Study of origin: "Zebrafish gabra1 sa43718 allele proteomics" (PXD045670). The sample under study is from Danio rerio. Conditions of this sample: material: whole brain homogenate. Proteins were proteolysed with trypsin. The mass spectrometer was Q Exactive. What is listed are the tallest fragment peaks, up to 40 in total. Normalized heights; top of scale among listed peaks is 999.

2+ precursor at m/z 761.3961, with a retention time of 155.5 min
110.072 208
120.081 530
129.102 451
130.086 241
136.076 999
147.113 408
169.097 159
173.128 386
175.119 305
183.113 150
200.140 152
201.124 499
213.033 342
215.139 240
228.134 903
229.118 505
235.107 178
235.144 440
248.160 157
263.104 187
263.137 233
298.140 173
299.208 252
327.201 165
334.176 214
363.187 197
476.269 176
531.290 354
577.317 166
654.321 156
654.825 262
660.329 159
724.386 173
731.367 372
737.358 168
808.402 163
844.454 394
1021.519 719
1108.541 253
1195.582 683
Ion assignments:
147.113 y1 +K
248.160 y2 +T
363.187 y3 +D
476.269 y4 +I
577.317 y5 +T
724.386 y6 +F
1021.519 y9 +PAE
1108.541 y10 +S
1195.582 y11 +S
228.134 b3 +GGL
327.201 b4 +V
129.102 y1-H2O
130.086 y1-NH3
200.140 a3
299.208 a4
298.140 internal PAE
120.081 immonium F
Peptide candidates:
* GGLVSSPAEFTIDTK (99%)
Modified residues: none
Calculated monoisotopic mass: 1520.7722 Da
Mass error: +3.6 ppm
Matched intensity: 45%
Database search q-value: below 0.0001
From protein: Filamin-B isoform X1 (flnba, A0AC58GU10)
Position in protein: 1050-1064
Taxon: Danio rerio
Neutral mass: 1520.778 Da